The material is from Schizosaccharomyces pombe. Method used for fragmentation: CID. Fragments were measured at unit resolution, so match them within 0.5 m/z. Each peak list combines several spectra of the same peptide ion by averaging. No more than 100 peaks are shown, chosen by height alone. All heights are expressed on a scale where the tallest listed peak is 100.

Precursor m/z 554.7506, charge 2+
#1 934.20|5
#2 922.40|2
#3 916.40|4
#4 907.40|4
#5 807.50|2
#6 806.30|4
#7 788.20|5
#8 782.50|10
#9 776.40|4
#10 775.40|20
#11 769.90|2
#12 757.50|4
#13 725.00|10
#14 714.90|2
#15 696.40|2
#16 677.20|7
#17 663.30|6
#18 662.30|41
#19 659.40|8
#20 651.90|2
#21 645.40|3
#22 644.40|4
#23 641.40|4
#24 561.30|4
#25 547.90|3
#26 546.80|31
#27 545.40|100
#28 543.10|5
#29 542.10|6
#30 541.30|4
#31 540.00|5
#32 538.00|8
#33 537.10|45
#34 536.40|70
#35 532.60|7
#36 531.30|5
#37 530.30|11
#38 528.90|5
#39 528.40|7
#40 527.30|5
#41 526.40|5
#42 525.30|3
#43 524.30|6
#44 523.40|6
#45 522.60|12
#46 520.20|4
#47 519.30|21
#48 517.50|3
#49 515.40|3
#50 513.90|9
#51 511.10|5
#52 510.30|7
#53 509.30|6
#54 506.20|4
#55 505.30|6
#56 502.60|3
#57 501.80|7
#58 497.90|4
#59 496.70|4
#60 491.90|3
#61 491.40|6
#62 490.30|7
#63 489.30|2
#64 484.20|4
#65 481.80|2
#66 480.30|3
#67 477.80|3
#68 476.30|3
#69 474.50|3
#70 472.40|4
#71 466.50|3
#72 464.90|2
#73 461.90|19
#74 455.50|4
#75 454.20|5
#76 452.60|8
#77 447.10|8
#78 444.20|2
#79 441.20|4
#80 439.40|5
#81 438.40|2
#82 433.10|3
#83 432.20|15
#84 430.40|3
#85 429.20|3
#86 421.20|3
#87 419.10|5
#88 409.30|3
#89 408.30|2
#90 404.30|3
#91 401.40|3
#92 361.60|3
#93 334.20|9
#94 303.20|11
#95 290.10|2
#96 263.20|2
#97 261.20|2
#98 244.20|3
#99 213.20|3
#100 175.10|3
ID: ADM(ox)LTEEQR (0.99)
Modifications: oxidation on M3 | Bond coverage: 8 of 8 | From protein: Large subunit GTPase 1 (lsg1, Q10190) | Organism: Schizosaccharomyces pombe | Stretches of unproven order: none
Fragment ions:
m/z 175.10: y1
m/z 303.20: y2
m/z 334.20: b3
m/z 429.20: b4-H2O
m/z 432.20: y3
m/z 433.10: y3 iso1
m/z 447.10: b4
m/z 461.90: y7++
m/z 519.30: y8++
m/z 530.30: b5-H2O
m/z 531.30: b5-H2O iso1
m/z 545.40: precursor-H2O++
m/z 561.30: y4
m/z 662.30: y5
m/z 663.30: y5 iso1
m/z 677.20: b6
m/z 775.40: y6
m/z 776.40: y6 iso1
m/z 806.30: b7
m/z 916.40: b8-H2O
m/z 922.40: y7